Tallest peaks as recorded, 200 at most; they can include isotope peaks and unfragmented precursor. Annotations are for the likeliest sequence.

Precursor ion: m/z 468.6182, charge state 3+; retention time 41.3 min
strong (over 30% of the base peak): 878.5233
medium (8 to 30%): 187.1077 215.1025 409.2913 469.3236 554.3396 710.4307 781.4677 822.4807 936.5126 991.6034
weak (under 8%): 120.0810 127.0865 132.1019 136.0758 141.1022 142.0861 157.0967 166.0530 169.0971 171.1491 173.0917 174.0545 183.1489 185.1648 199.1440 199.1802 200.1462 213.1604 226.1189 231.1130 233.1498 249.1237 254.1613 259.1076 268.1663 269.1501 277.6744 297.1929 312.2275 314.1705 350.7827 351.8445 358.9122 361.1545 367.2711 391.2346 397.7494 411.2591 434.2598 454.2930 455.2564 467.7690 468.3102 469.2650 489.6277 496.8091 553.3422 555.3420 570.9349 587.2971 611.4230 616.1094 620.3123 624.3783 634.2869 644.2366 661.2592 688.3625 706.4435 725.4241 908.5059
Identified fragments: 173.0917 [y2]; 554.3396 [y5]; 277.6744 [y5(2+)]; 710.4307 [y7]; 781.4677 [y8]; 391.2346 [y8(2+)]; 878.5233 [y9]; 991.6034 [y10]; 215.1025 [b2]; 314.1705 [b3]; 187.1077 [a2]; 141.1022 [internal PA-CO]; 157.0967 [internal GV]; 169.0971 [internal PA]; 171.1491 [internal VV-CO]; 185.1648 [internal VI-CO]; 199.1440 [internal VV]; 213.1604 [internal VI]; 226.1189 [internal PAG]; 254.1613 [internal PR]; 312.2275 [internal VVI]; 200.1462 [internal VV M+1]; 555.3420 [y5 M+1]
Candidate peptides:
1. DVVVIPAGVPRKPG (99%)
Backbone bonds with an ion: 8 of 13
Source protein: Malate dehydrogenase, mitochondrial (MDH2, P40926)
Residues: 94-107
Species: Homo sapiens
Measured neutral mass: 1402.833 Da
Stretches of unproven order: D1-V2, G8-V9, P10-K12, P13-G14

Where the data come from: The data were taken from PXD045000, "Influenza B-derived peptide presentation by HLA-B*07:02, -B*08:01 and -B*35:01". Biological source: Homo sapiens. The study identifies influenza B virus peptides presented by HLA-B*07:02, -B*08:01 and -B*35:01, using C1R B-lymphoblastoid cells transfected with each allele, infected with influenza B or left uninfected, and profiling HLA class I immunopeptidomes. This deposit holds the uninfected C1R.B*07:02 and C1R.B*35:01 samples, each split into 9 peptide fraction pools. Experimental condition: strain: C1R.B*07:02; material: B-lymphoblastoid cells; genotype: transfected with HLA-B*07:02; treatment: uninfected; extract: HLA class I peptides immunopurified with W6/32 antibody; fraction: pool 5. Enzyme: none (no digestion step). Recorded on Q Exactive.